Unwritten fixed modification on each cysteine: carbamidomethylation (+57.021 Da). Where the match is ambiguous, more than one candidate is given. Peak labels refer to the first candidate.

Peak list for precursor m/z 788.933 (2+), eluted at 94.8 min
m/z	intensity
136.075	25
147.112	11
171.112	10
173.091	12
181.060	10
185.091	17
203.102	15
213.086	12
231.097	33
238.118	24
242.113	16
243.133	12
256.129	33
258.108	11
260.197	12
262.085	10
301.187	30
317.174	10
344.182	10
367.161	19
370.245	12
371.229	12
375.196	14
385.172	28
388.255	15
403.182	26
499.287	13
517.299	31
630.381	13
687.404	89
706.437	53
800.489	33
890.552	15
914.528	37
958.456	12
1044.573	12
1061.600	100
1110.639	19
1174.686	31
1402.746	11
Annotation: 147.11 is y1 | 260.20 is y2 | 388.26 is y3 | 517.30 is y4 | 630.38 is y5 | 687.40 is y6 | 800.49 is y7 | 914.53 is y8 | 1061.60 is y9 | 1174.69 is y10 | 173.09 is b2 | 403.18 is b4 | 370.25 is y3-H2O | 371.23 is y3-NH3 | 499.29 is y4-H2O | 1044.57 is y9-NH3 | 256.13 is b3-H2O | 385.17 is b4-H2O | 171.11 is int(IG) | 213.09 is int(TE-H2O) | 231.10 is int(TE) | 243.13 is int(EI) | 258.11 is int(EQ) | 344.18 is int(TEI)
Candidates:
1. ATTEIFNIGLEQLK (confidence 99%)
Chemical formula: C71H117N17O23 | Theoretical neutral mass: 1575.8508 Da | Share of listed intensity explained: 67% | Bonds covered: 11 of 13 | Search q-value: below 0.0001 | Protein match: Uncharacterized protein (g.15775, A0A1B6F746) | Protein positions: 99-112
Probably mixed in: TTGIVLDSGDGVSHTVPIYEGYALPHAILR/4 at m/z 788.67, with 203.10 is b2 | 706.44 is y6 | 890.55 is y8 | 1110.64 is y10 | 1402.75 is y12

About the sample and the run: The sample: organism: Cuerna striata; material: spermatostyles (pooled from several males); extract: SDS-PAGE gel slice, in-gel tryptic digest; fraction: gel slice 3. The proteins had been digested by trypsin. Mass spectrometer: Orbitrap Fusion Lumos.